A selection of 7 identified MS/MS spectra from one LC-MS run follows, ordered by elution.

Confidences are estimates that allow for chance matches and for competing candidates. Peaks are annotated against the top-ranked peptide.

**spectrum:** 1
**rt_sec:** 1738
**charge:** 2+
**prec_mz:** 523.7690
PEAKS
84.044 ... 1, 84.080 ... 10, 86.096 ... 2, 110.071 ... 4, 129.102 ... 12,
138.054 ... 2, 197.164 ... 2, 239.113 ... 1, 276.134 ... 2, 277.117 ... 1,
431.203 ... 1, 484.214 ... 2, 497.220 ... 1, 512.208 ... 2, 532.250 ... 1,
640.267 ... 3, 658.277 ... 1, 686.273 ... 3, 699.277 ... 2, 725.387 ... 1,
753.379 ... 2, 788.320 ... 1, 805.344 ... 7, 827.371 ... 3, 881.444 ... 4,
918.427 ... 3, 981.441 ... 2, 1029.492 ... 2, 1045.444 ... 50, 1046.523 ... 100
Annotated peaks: 431.203 [y3], 532.250 [y4], 805.344 [y7], 918.427 [y8], 753.379 [b7], 881.444 [b8], 276.134 [y2-H2O], 277.117 [y2-NH3], 788.320 [y7-NH3], 725.387 [a7], 1046.523 [p], 84.044 [imm Q-NH3], 84.080 [imm K-NH3], 86.096 [imm L/I], 110.071 [imm H]
Peptide matches:
1. KISADTHQF: 0.90
Modified residues: none; Calculated mass: 1045.5193 Da; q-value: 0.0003

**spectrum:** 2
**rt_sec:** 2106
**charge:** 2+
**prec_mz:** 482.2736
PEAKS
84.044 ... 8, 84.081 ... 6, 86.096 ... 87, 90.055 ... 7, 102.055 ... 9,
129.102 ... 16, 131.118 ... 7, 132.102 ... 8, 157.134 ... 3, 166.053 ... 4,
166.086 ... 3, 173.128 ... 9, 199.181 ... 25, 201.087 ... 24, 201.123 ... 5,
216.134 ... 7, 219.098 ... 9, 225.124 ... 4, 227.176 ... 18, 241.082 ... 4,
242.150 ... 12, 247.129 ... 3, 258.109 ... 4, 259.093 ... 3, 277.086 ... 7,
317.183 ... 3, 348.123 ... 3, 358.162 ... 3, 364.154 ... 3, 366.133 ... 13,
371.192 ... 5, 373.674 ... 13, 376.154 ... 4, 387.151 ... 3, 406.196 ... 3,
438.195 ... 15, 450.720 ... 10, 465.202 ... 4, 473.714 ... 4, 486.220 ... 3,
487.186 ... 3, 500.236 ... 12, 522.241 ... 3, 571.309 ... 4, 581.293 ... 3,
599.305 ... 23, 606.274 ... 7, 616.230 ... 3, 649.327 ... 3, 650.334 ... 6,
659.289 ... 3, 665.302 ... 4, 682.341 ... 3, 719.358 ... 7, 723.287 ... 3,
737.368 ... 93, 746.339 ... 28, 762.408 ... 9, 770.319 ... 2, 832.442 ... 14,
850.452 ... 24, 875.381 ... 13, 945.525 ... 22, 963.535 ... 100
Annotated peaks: 132.102 [y1], 247.129 [y2], 522.241 [y5], 650.334 [y6], 737.368 [y7], 850.452 [y8], 227.176 [b2], 832.442 [b8], 719.358 [y7-H2O], 199.181 [a2], 963.535 [p], 317.183 [internal SKT], 84.081 [imm K-NH3], 86.096 [imm L/I]
Peptide matches:
1. ILSKTSSDL: 0.99
Modified residues: none; Calculated mass: 962.5284 Da; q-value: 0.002

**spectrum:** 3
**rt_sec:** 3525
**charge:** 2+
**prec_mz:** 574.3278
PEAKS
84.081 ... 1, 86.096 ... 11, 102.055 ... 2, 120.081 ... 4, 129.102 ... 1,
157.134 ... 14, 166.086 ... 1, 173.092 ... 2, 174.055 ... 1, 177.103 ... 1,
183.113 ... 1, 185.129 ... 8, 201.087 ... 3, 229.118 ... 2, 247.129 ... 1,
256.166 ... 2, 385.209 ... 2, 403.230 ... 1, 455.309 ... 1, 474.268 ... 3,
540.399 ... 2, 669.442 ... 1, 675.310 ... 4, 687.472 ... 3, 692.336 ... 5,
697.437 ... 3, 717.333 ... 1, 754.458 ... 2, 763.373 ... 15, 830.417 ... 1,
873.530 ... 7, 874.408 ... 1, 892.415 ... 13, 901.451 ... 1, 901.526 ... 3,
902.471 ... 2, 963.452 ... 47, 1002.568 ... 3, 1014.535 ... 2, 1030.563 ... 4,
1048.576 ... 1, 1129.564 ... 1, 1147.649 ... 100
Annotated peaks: 247.129 [y2], 455.309 [b4], 697.437 [b6], 754.458 [b7], 901.526 [b8], 1030.563 [b9], 229.118 [y2-H2O], 669.442 [a6], 873.530 [a8], 1002.568 [a9], 1147.649 [p], 84.081 [imm K-NH3], 86.096 [imm L/I], 102.055 [imm E], 120.081 [imm F]
Peptide matches:
1. RIGKIEGFEV: 0.90
Modified residues: none; Calculated mass: 1146.6397 Da; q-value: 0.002

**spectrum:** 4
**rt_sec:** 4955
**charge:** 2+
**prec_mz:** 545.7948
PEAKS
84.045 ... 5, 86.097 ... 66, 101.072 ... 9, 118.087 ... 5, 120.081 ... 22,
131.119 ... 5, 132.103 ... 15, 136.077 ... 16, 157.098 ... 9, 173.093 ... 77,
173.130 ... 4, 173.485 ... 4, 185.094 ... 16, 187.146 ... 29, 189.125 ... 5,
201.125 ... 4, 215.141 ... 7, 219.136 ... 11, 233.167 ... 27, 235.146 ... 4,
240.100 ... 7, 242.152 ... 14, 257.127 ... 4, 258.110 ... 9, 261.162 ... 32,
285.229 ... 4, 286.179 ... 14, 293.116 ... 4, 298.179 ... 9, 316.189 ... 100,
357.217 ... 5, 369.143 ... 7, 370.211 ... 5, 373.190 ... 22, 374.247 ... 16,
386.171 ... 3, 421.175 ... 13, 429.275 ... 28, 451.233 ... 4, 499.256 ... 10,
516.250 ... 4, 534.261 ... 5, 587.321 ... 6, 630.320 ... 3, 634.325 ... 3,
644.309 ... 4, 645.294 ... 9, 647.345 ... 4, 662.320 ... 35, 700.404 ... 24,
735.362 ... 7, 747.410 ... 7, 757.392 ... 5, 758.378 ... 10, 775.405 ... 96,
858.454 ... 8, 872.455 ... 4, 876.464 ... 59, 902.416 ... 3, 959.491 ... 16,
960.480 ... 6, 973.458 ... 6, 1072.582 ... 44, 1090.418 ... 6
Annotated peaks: 132.103 [y1], 219.136 [y2], 316.189 [y3], 429.275 [y4], 242.152 [b2], 370.211 [b3], 499.256 [b4], 662.320 [b5], 775.405 [b6], 872.455 [b7], 959.491 [b8], 201.125 [y2-H2O], 298.179 [y3-H2O], 960.480 [y8-NH3], 644.309 [b5-H2O], 645.294 [b5-NH3], 757.392 [b6-H2O], 758.378 [b6-NH3], 634.325 [a5], 747.410 [a6], 157.098 [internal PS-CO], 185.094 [internal PS], 240.100 [internal QE-H2O], 257.127 [internal QQ], 258.110 [internal QE], 293.116 [internal EY], 386.171 [internal QQE], 421.175 [internal QEY], 534.261 [internal QEYL], 84.045 [imm E-H2O], 86.097 [imm L/I], 101.072 [imm Q], 136.077 [imm Y]
Peptide matches:
1. LQQEYLPSL: 0.99
Modified residues: none; Calculated mass: 1089.5706 Da; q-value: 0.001

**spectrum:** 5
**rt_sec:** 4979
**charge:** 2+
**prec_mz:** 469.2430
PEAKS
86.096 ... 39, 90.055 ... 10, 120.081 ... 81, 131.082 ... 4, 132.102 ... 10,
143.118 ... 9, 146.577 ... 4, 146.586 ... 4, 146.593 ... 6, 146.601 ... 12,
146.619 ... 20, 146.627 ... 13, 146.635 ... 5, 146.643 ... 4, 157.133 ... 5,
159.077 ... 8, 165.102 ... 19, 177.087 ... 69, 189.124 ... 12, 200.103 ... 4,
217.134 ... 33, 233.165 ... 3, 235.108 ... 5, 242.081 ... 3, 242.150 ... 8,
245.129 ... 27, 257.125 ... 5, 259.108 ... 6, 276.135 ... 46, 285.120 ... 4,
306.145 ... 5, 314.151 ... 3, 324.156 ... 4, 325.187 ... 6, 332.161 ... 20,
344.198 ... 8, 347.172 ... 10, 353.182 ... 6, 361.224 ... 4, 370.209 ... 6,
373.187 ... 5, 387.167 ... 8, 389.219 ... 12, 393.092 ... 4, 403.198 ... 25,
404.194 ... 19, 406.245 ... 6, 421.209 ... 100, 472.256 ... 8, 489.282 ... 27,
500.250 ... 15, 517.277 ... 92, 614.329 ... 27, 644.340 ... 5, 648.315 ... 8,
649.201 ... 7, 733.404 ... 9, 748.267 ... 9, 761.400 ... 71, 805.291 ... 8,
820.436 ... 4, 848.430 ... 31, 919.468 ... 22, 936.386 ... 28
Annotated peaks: 90.055 [y1], 177.087 [y2], 324.156 [y3], 421.209 [y4], 276.135 [b2], 347.172 [b3], 404.194 [b4], 517.277 [b5], 614.329 [b6], 761.400 [b7], 848.430 [b8], 159.077 [y2-H2O], 306.145 [y3-H2O], 403.198 [y4-H2O], 644.340 [y7-H2O], 259.108 [b2-NH3], 387.167 [b4-NH3], 500.250 [b5-NH3], 489.282 [a5], 733.404 [a7], 820.436 [a8], 200.103 [internal QA], 217.134 [internal PF-CO], 235.108 [internal FS], 242.150 [internal AGI], 245.129 [internal PF], 257.125 [internal QAG], 314.151 [internal PFS-H2O], 332.161 [internal PFS], 370.209 [internal QAGI], 86.096 [imm L/I], 120.081 [imm F]
Peptide matches:
1. FQAGIPFSA: 0.99
Modified residues: none; Calculated mass: 936.4705 Da; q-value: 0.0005

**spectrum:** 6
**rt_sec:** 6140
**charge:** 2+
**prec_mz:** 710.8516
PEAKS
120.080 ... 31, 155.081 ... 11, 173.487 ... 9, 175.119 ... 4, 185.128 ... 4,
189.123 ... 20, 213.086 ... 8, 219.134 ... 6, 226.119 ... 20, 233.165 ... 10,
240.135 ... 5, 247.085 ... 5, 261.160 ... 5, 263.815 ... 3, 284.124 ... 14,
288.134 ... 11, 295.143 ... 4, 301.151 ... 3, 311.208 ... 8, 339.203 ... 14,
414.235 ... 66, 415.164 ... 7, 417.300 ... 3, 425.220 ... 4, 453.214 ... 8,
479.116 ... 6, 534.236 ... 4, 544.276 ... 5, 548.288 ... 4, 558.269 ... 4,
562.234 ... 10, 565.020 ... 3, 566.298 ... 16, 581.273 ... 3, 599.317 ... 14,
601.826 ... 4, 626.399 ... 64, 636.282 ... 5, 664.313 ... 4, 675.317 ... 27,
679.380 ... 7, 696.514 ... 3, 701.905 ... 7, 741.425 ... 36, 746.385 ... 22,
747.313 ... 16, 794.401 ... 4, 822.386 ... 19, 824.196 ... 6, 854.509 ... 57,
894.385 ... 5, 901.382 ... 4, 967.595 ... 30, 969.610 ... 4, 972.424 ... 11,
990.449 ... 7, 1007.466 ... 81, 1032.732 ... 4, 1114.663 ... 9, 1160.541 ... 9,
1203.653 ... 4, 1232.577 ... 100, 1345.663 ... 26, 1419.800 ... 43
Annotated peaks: 189.123 [y2], 414.235 [y5], 599.317 [y7], 746.385 [y8], 1160.541 [y12], 261.160 [b2], 544.276 [b5], 675.317 [b6], 822.386 [b7], 1007.466 [b9], 1232.577 [b12], 1345.663 [b13], 233.165 [a2], 155.081 [internal PG], 185.128 [internal AL], 213.086 [internal PD], 226.119 [internal QP], 284.124 [internal PDA], 339.203 [internal PGAL], 415.164 [internal PDAM], 562.234 [internal PDAMF], 120.080 [imm F]
Peptide matches:
1. FLPDAMFGQPGALG: 0.99
Modified residues: none; Calculated mass: 1419.6857 Da; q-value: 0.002

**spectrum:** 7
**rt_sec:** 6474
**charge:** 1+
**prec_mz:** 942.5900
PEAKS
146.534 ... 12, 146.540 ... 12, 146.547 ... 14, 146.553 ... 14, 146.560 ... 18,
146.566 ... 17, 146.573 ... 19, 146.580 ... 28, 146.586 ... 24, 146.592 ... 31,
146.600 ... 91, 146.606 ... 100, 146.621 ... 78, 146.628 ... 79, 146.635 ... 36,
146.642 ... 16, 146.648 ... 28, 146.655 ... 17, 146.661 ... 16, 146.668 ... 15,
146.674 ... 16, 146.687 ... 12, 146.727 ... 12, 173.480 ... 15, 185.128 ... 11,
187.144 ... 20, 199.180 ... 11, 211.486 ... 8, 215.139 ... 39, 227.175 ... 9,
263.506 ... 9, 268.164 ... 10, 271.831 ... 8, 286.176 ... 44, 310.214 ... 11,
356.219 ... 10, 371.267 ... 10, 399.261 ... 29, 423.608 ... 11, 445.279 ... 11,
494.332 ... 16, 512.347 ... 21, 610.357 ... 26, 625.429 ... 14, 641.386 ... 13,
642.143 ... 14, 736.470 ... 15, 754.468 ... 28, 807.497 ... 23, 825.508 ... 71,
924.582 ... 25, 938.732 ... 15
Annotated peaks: 215.139 [b2], 286.176 [b3], 399.261 [b4], 512.347 [b5], 625.429 [b6], 754.468 [b7], 825.508 [b8], 494.332 [b5-H2O], 807.497 [b8-H2O], 187.144 [a2], 371.267 [a4], 924.582 [p-H2O], 356.219 [internal ILE]
Peptide matches:
1. TLAIILEAV: 0.99
Modified residues: none; Calculated mass: 941.5797 Da; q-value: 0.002

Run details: The material is from Homo sapiens. Experimental condition: run type: fraction series; strain: SK-N-MC expressing HLA-A*02:01; material: cells; health: Ewing sarcoma; treatment: untreated; extract: HLA class I peptides (bb7.2 immunoprecipitation); fraction: 3. Sample preparation did not include digestion with a protease. The experiment used Orbitrap Fusion as its mass spectrometer.